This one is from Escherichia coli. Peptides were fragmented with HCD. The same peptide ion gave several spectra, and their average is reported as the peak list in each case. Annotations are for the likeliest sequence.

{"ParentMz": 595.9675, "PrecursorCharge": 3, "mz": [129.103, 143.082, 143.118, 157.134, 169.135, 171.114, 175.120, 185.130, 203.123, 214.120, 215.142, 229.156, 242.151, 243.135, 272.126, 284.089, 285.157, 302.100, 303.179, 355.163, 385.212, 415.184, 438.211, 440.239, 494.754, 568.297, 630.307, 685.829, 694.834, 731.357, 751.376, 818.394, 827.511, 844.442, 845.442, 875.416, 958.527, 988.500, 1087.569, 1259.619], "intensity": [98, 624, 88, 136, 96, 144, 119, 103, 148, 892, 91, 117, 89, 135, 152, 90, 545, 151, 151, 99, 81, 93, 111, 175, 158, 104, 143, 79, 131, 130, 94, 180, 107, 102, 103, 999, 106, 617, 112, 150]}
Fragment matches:
| m/z | ion |
|---|---|
| 175.120 | y1+ +R |
| 303.179 | y3+ +GA |
| 440.239 | y4+ +H |
| 568.297 | y5+ +Q |
| 731.357 | y6+ +Y |
| 818.394 | y7+ +S |
| 875.416 | y8+ +G |
| 438.211 | y8++ |
| 988.500 | y9+ +L |
| 494.754 | y9++ |
| 1087.569 | y10+ +V |
| 1259.619 | y12+ +GD |
| 630.307 | y12++ |
| 694.834 | y13++ +E |
| 751.376 | y14++ +L |
| 143.082 | b1+ +[Carbamyl]-V |
| 214.120 | b2+ +A |
| 285.157 | b3+ +A |
| 685.829 | y13-H2O++ |
| 143.118 | LG-CO internal |
| 157.134 | AL-CO internal |
| 171.114 | LG internal |
| 185.130 | AL internal |
| 215.142 | LE-CO internal |
| 243.135 | LE internal |
| 272.126 | GDV internal |
| 284.089 | EGD-H2O internal |
| 302.100 | EGD internal |
| 385.212 | AALE internal |
| 415.184 | LEGD internal |
Potential peptides:
1. [Carbamyl]-VAALEGDVLGSYQHGAR | confident
Mods: carbamylation on the N-terminus; Chemical formula: C76H120N24O26; Calculated mass: 1784.8806 Da; Source protein: Elongation factor Ts (tsf, P0A6P1); Species: Escherichia coli